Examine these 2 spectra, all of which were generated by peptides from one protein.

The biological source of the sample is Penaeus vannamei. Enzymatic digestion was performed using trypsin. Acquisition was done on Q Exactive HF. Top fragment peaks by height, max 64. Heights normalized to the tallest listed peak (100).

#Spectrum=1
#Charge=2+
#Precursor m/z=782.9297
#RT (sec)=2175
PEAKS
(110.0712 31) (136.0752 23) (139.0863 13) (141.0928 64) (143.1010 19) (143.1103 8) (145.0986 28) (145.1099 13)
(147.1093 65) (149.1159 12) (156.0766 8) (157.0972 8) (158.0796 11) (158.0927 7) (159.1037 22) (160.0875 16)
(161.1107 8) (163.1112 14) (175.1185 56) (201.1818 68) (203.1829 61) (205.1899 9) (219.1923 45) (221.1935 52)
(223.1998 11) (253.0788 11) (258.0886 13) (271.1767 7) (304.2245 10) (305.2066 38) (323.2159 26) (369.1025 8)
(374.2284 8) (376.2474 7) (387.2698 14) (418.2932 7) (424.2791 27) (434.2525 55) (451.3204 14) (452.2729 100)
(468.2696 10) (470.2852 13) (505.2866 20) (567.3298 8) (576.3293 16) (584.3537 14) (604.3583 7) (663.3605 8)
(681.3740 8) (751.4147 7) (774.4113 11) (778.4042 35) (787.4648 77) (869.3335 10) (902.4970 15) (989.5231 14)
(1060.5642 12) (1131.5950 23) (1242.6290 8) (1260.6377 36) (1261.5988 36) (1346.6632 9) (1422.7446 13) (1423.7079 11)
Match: [iTRAQ8plex]-EAASN[Deamidated]GLTEVIR
Confidence: almost certain
Also possible: nothing close
Ion assignments:
mz,ion
175.1185,y1
387.2698,y3
787.4648,y7
902.4970,y8
989.5231,y9
1060.5642,y10
1131.5950,y11
434.2525,b1
505.2866,b2
576.3293,b3
663.3605,b4
158.0927,y1-NH3
271.1767,y2-NH3
774.4113,parent-NH3++

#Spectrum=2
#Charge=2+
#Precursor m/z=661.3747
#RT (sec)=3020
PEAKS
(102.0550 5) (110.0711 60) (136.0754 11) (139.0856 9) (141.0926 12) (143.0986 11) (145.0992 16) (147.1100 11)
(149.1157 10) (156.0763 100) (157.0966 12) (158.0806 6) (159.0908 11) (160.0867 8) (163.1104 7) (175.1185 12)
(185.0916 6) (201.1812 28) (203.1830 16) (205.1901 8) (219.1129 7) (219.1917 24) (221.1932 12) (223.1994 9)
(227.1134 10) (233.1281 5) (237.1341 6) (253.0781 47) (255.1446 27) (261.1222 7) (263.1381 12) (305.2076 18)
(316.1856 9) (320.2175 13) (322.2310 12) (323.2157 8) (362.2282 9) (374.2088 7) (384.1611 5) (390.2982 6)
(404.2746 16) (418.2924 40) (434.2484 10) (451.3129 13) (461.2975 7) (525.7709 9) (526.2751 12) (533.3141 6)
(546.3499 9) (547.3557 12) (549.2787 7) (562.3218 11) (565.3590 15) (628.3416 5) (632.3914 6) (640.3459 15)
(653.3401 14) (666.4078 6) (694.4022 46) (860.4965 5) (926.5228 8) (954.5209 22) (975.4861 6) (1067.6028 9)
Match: [iTRAQ8plex]-LFEPYIVH
Confidence: almost certain
Also possible: nothing close
Ion assignments:
mz,ion
156.0763,y1
255.1446,y2
628.3416,y5
418.2924,b1
565.3590,b2
694.4022,b3
954.5209,b5
1067.6028,b6
237.1341,y2-H2O
547.3557,b2-H2O
390.2982,a1
666.4078,a3
926.5228,a5
102.0550,Imm-E
110.0711,Imm-H
136.0754,Imm-Y

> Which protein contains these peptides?
Translational activator GCN1 (C7M84_016804, A0A423SM26).